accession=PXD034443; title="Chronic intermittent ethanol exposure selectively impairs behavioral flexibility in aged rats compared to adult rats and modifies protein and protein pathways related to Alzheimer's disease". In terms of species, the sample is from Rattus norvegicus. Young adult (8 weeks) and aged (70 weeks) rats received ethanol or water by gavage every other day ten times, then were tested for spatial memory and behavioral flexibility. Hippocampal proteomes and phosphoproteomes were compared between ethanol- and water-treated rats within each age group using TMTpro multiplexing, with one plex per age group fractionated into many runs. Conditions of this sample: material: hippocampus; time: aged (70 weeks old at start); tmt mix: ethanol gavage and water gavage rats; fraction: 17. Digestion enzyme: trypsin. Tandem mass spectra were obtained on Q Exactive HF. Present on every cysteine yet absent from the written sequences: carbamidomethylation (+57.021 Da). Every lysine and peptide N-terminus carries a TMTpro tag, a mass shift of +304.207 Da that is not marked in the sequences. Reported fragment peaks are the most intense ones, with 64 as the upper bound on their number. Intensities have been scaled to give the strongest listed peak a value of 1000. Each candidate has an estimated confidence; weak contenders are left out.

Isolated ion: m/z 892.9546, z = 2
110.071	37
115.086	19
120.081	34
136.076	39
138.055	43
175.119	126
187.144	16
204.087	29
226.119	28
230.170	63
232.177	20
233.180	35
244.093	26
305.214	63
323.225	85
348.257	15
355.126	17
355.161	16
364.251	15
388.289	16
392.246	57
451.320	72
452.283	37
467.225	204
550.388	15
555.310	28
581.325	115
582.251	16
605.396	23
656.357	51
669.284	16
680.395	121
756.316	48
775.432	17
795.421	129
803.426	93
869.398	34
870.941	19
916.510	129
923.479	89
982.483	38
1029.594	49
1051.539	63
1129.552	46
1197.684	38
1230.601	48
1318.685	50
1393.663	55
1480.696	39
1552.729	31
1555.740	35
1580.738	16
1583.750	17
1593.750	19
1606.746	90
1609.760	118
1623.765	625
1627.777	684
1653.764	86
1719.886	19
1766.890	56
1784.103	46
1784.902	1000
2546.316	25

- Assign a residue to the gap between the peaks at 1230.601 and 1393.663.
  Measured gap 163.062 versus residue mass 163.063: a match to tyrosine (Y).

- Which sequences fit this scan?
  SYTFLISSDYER
Reliability: very strong, 99%

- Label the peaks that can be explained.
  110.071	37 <none>
115.086	19 <none>
120.081	34 <immonium F>
136.076	39 <immonium Y>
138.055	43 <none>
175.119	126 <y1>
187.144	16 <none>
204.087	29 <none>
226.119	28 <none>
230.170	63 <none>
232.177	20 <none>
233.180	35 <none>
244.093	26 <none>
305.214	63 <cleaved tag>
323.225	85 <none>
348.257	15 <none>
355.126	17 <none>
355.161	16 <none>
364.251	15 <a1>
388.289	16 <none>
392.246	57 <b1>
451.320	72 <none>
452.283	37 <none>
467.225	204 <y3>
550.388	15 <none>
555.310	28 <b2>
581.325	115 <none>
582.251	16 <y4>
605.396	23 <none>
656.357	51 <b3>
669.284	16 <y5>
680.395	121 <none>
756.316	48 <y6>
775.432	17 <a4>
795.421	129 <none>
803.426	93 <b4>
869.398	34 <y7>
870.941	19 <none>
916.510	129 <b5>
923.479	89 <none>
982.483	38 <y8>
1029.594	49 <b6>
1051.539	63 <none>
1129.552	46 <y9>
1197.684	38 <none>
1230.601	48 <y10>
1318.685	50 <b9>
1393.663	55 <y11>
1480.696	39 <none>
1552.729	31 <none>
1555.740	35 <none>
1580.738	16 <none>
1583.750	17 <none>
1593.750	19 <none>
1606.746	90 <none>
1609.760	118 <none>
1623.765	625 <none>
1627.777	684 <none>
1653.764	86 <none>
1719.886	19 <none>
1766.890	56 <none>
1784.103	46 <none>
1784.902	1000 <prec>
2546.316	25 <none>

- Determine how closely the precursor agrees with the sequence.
  From the calculated m/z, 892.9549, an error of -0.4 ppm follows.